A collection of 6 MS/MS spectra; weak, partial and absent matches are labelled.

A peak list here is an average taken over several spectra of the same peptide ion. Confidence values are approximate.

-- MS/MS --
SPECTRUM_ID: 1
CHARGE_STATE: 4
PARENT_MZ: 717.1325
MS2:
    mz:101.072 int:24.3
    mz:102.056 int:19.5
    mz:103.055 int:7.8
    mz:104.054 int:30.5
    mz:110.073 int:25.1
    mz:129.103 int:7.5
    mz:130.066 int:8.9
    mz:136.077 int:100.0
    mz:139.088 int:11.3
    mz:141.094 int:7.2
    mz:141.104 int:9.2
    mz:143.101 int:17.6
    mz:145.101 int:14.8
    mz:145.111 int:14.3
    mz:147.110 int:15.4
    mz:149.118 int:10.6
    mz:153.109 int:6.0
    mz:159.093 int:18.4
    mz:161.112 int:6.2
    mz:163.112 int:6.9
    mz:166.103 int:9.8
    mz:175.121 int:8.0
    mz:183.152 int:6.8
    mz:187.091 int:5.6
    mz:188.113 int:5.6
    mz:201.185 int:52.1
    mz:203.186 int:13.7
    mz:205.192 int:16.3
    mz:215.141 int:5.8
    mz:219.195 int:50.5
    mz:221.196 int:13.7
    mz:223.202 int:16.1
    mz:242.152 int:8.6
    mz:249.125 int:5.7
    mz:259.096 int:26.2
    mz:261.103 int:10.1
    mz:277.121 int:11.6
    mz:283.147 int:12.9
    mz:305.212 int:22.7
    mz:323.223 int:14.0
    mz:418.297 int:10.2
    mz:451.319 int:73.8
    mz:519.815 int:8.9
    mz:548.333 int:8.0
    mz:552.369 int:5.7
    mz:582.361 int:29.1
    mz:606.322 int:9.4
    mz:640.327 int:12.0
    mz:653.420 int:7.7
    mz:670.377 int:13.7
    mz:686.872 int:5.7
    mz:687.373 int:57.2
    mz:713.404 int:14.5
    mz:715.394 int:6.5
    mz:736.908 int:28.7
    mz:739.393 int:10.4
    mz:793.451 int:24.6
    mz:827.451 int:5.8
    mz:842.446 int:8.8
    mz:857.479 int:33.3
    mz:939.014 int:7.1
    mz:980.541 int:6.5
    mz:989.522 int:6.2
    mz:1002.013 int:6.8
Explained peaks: 101.072 (Q immonium) | 102.056 (E immonium) | 104.054 (M immonium) | 136.077 (Y immonium) | 159.093 (W immonium) | 242.152 (internal LQ) | 249.125 (internal FE-CO) | 277.121 (internal FE) | 305.212 (cleaved tag) | 451.319 (y1) | 519.815 (b3 2+) | 548.333 (b4 2+) | 582.361 (y2) | 606.322 (b2) | 687.373 (b6 2+) | 713.404 (y3) | 736.908 (b7 2+) | 793.451 (b8 2+) | 842.446 (y4) | 857.479 (b9 2+) | 939.014 (b10 2+) | 989.522 (y5)
Leading candidate: [+304.2054]-WDK[+304.2054]GYDVLQYFEMMK[+304.2054] (secure)
Modifications: an iTRAQ 8-plex tag on the N-terminus, an iTRAQ 8-plex tag on K3 and an iTRAQ 8-plex tag on K15
Explained intensity: 51%
Backbone bonds with an ion: 12 of 14
Source protein: Formate dehydrogenase-O major subunit (fdoG, P32176)

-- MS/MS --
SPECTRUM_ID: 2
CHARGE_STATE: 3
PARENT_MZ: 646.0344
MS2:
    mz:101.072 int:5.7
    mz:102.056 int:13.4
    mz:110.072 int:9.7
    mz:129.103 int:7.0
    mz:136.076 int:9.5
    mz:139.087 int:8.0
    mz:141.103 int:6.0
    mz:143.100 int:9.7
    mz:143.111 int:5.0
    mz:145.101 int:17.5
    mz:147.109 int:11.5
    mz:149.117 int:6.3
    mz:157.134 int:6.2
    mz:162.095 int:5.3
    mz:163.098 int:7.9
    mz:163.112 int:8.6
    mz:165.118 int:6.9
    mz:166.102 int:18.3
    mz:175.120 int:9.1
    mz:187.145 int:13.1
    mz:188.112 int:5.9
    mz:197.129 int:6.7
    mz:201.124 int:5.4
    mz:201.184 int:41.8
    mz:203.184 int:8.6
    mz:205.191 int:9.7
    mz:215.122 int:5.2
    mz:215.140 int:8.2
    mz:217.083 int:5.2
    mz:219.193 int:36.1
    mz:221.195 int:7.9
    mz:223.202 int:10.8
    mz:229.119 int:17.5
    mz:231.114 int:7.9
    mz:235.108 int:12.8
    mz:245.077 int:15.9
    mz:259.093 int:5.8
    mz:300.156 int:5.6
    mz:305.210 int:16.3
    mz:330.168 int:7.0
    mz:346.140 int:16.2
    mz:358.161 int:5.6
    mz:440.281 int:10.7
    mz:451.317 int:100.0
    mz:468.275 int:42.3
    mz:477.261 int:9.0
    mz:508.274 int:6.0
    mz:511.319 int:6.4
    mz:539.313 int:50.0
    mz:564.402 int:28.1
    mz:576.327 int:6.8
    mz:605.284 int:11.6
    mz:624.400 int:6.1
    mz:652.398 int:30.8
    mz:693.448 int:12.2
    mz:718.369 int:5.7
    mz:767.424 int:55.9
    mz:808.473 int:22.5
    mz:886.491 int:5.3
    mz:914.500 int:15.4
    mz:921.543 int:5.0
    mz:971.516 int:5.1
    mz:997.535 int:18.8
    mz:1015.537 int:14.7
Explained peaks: 102.056 (E immonium) | 136.076 (Y immonium) | 187.145 (internal TL-CO) | 197.129 (internal TL-H2O) | 201.124 (internal ID-CO) | 215.140 (internal TL) | 217.083 (internal DE-CO) | 229.119 (internal ID) | 245.077 (internal DE) | 300.156 (internal AID) | 305.210 (cleaved tag) | 330.168 (internal TLD) | 358.161 (internal LDE) | 440.281 (a1) | 451.317 (y1) | 468.275 (b1) | 511.319 (a2) | 539.313 (b2) | 564.402 (y2) | 576.327 (y7-H2O 2+) | 624.400 (a3) | 652.398 (b3) | 693.448 (y3) | 767.424 (b4) | 808.473 (y4) | 886.491 (a5) | 914.500 (b5) | 997.535 (b6-H2O) | 1015.537 (b6)
Leading candidate: [+304.2054]-YAIDFTLDEIK[+304.2054] (secure)
Modifications: an iTRAQ 8-plex tag on the N-terminus and an iTRAQ 8-plex tag on K11
Explained intensity: 61%
Backbone bonds with an ion: 10 of 10
Source protein: Glycerophosphodiester phosphodiesterase, periplasmic (glpQ, P09394)

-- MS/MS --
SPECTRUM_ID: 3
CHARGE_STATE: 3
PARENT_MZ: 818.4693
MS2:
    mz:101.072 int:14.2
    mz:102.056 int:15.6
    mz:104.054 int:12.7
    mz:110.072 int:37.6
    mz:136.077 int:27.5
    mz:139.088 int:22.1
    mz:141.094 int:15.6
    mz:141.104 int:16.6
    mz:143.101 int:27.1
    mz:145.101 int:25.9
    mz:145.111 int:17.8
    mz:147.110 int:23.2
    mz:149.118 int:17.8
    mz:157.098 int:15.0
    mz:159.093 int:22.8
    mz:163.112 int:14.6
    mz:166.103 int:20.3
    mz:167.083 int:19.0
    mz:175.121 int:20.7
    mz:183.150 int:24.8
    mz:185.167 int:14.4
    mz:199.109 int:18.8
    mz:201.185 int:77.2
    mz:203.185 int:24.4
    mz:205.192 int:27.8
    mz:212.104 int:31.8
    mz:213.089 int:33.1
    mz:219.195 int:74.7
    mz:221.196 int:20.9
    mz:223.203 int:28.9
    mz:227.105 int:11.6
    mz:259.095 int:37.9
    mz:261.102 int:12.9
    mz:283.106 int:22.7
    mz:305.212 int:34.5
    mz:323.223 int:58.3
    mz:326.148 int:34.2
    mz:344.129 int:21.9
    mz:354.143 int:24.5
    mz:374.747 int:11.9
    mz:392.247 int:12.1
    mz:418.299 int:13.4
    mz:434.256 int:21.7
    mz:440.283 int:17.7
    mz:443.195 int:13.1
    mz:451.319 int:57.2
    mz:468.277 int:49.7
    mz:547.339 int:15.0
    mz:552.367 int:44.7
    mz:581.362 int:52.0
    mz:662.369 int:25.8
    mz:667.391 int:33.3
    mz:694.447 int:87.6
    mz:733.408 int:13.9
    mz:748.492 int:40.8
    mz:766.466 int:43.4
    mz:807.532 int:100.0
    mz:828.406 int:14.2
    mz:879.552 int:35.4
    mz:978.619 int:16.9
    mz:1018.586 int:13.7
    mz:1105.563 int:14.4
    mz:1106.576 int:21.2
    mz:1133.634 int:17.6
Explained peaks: 104.054 (M immonium) | 136.077 (Y immonium) | 305.212 (cleaved tag) | 440.283 (y5 2+) | 451.319 (y1) | 468.277 (b1) | 552.367 (y2) | 581.362 (b2) | 667.391 (y3) | 694.447 (b3) | 766.466 (y4) | 807.532 (b4) | 879.552 (y5) | 978.619 (y6)
Leading candidate: [+304.2054]-YLLLPNN[+0.9840]PNMVIVDTK[+304.2054] (favoured); else [+304.2054]-YLLLPN[+0.9840]NPNMVIVDTK[+304.2054] (outside chance); else [+304.2054]-YLLLPNNPN[+0.9840]MVIVDTK[+304.2054] (outside chance)
The doubt is over which residue is modified.
Source protein: Glycerol dehydrogenase (gldA, P0A9S5)

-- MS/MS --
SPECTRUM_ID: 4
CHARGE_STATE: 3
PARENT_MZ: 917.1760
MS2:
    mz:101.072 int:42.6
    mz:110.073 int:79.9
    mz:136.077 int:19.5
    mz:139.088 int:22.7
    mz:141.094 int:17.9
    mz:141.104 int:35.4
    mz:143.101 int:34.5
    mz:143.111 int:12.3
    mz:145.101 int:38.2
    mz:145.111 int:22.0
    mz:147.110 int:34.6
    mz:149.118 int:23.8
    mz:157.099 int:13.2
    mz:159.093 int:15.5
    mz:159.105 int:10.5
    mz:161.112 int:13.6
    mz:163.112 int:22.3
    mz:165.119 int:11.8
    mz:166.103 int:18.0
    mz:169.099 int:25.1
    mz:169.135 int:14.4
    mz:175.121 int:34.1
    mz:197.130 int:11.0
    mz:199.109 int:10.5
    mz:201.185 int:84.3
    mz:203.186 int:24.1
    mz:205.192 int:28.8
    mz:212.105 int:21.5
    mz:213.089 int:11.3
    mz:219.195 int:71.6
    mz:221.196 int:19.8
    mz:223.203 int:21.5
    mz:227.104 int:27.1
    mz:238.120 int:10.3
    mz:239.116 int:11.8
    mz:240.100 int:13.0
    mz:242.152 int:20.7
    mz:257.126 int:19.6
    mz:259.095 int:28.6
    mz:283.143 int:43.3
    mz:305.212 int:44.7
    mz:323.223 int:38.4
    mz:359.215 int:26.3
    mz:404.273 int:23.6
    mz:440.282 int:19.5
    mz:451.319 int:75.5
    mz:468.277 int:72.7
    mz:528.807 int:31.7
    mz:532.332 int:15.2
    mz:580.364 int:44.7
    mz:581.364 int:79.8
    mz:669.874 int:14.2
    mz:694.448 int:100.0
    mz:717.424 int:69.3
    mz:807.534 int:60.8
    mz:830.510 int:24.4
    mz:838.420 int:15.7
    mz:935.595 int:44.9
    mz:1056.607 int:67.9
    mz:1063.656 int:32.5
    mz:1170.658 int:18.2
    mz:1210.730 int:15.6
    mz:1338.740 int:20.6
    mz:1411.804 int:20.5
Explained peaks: 101.072 (Q immonium) | 110.073 (H immonium) | 136.077 (Y immonium) | 141.104 (internal PA-CO) | 169.099 (internal PA) | 199.109 (internal PE-CO) | 212.105 (internal NP) | 227.104 (internal PE) | 242.152 (internal LQ) | 257.126 (internal QQ) | 283.143 (internal NPA) | 305.212 (cleaved tag) | 359.215 (y3 2+) | 440.282 (a1) | 451.319 (y1) | 468.277 (b1) | 528.807 (y6 2+) | 580.364 (y2) | 581.364 (b2) | 669.874 (y9 2+) | 694.448 (b3) | 717.424 (y3) | 807.534 (b4) | 830.510 (y4) | 935.595 (b5) | 1056.607 (y6) | 1063.656 (b6) | 1170.658 (y7) | 1210.730 (b7) | 1338.740 (y9) | 1411.804 (b9)
Leading candidate: [+304.2054]-YLLLQQFSNPANPEIHEK[+304.2054] (secure)
Modifications: an iTRAQ 8-plex tag on the N-terminus and an iTRAQ 8-plex tag on K18
Explained intensity: 61%
Backbone bonds with an ion: 14 of 17
Source protein: Cysteine synthase A (cysK, P0ABK5)

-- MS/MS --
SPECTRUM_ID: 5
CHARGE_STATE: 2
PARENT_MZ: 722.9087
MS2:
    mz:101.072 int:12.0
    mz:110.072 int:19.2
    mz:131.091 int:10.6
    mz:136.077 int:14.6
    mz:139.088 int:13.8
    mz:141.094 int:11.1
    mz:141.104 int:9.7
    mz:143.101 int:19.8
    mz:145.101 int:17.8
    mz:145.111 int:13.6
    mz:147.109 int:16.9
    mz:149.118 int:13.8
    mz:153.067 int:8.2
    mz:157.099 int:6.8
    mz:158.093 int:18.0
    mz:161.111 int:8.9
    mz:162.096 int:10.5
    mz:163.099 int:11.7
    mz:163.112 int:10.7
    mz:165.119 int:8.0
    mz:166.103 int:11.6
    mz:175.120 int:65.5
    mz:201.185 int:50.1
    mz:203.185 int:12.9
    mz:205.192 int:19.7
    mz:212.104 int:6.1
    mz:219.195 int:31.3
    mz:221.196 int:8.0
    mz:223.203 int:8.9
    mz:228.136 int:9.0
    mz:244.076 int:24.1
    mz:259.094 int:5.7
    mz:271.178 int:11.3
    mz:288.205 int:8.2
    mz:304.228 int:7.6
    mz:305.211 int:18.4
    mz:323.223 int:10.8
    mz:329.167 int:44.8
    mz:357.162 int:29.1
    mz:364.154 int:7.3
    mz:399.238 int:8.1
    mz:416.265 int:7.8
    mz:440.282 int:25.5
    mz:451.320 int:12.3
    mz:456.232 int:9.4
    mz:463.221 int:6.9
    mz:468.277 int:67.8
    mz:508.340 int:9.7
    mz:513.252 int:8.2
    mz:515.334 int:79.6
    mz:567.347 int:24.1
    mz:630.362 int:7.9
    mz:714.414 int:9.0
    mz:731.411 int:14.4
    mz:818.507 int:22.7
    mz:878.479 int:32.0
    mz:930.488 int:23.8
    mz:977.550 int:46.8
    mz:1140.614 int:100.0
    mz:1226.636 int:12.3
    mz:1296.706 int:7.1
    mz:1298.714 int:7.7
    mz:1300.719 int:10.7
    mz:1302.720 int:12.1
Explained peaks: 101.072 (Q immonium) | 136.077 (Y immonium) | 158.093 (y1-NH3) | 175.120 (y1) | 228.136 (internal VQ) | 271.178 (y2-NH3) | 288.205 (y2) | 305.211 (cleaved tag) | 364.154 (internal FTD) | 399.238 (y3-NH3) | 416.265 (y3) | 440.282 (a1) | 463.221 (internal VFTD) | 468.277 (b1) | 515.334 (y4) | 567.347 (b2) | 630.362 (y5) | 714.414 (b3) | 731.411 (y6) | 878.479 (y7) | 930.488 (b5) | 977.550 (y8)
Leading candidate: [+304.2054]-YVFTDVQLR (secure)
Modifications: an iTRAQ 8-plex tag on the N-terminus
Explained intensity: 43%
Backbone bonds with an ion: 8 of 8
Source protein: 6-phospho-beta-glucosidase BglA (bglA, Q46829)

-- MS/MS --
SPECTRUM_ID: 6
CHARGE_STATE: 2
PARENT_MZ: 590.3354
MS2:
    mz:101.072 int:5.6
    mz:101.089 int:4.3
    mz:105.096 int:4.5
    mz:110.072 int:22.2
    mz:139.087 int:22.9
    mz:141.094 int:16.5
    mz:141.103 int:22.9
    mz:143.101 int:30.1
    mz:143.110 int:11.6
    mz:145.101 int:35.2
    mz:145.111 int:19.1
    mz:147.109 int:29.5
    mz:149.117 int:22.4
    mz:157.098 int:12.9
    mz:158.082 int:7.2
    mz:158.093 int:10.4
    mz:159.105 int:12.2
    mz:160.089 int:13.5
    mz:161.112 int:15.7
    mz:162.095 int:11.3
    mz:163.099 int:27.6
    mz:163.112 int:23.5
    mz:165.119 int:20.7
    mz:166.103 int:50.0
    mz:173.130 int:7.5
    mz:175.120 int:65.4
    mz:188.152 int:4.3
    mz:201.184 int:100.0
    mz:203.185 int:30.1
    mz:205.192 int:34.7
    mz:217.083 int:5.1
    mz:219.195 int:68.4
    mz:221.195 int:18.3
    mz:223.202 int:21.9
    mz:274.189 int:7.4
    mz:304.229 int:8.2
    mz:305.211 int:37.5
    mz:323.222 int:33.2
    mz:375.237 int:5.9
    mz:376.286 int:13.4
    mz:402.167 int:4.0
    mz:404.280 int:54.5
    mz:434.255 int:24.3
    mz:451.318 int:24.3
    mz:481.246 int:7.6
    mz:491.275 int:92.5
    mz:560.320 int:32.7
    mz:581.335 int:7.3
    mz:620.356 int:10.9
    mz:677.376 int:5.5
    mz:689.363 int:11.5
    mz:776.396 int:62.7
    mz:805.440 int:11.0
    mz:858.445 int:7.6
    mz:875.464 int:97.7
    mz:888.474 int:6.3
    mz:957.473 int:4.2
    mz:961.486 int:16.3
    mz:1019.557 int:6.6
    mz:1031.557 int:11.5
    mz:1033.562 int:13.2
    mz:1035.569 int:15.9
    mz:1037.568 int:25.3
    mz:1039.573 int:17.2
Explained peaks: 101.072 (Q immonium) | 158.093 (y1-NH3) | 175.120 (y1) | 274.189 (y2) | 305.211 (cleaved tag) | 375.237 (y3) | 376.286 (a1) | 402.167 (internal SEGQ) | 404.280 (b1) | 560.320 (y5) | 581.335 (parent-H2O 2+) | 620.356 (b3) | 677.376 (b4) | 689.363 (y6) | 776.396 (y7) | 805.440 (b5) | 888.474 (b6-H2O)
Leading candidate: [+304.2054]-VSEGQTVR (secure)
Modifications: an iTRAQ 8-plex tag on the N-terminus
Explained intensity: 24%
Backbone bonds with an ion: 7 of 7
Source protein: Large ribosomal subunit protein bL21 (rplU, P0AG48)

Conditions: This one is from Escherichia coli. Spectra were acquired by HCD fragmentation.